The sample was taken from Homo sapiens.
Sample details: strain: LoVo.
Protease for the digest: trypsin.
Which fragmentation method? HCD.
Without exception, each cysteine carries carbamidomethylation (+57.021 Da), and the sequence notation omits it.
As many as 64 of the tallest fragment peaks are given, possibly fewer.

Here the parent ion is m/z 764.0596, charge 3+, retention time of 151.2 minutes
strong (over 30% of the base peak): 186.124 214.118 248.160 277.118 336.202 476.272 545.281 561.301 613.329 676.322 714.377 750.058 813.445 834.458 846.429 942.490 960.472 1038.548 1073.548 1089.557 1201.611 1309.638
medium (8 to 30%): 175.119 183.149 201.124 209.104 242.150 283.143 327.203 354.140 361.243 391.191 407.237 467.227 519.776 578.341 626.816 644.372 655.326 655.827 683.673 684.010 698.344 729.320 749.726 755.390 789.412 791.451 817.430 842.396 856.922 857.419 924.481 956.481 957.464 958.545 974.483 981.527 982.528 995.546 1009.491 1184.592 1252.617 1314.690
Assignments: 186.124: internal KG, 201.124: internal VT, 209.104: internal HA, 242.150: b2+, 248.160: y2+, 277.118: internal FE, 354.140: internal THD, 361.243: y3+, 467.227: internal EVTH, 476.272: y4+, 519.776: b11++, 545.281: y9++, 578.341: b5+, 613.329: y5+, 626.816: y10++, 655.326: y11++, 655.827: y11++ isotope, 683.673: y19+++, 684.010: y19+++ isotope, 714.377: y6+, 813.445: y7+, 817.430: b9-NH3+, 834.458: b9+, 856.922: y16++, 857.419: y16++ isotope, 924.481: y8-H2O+, 942.490: y8+, 956.481: y18++, 981.527: b10+, 982.528: b10+ isotope, 1038.548: b11+, 1089.557: y9+, 1184.592: b12-NH3+, 1201.611: b12+, 1252.617: y10+, 1309.638: y11+
Peptide: [+43.0058]-VVHAKGAGAFGYFEVTHDITK
P(correct): 98%
Next best: -
Formula: C105H156N28O30
Precursor mass error: +1.2 ppm
Explained intensity: 62%
Protein's organism: Homo sapiens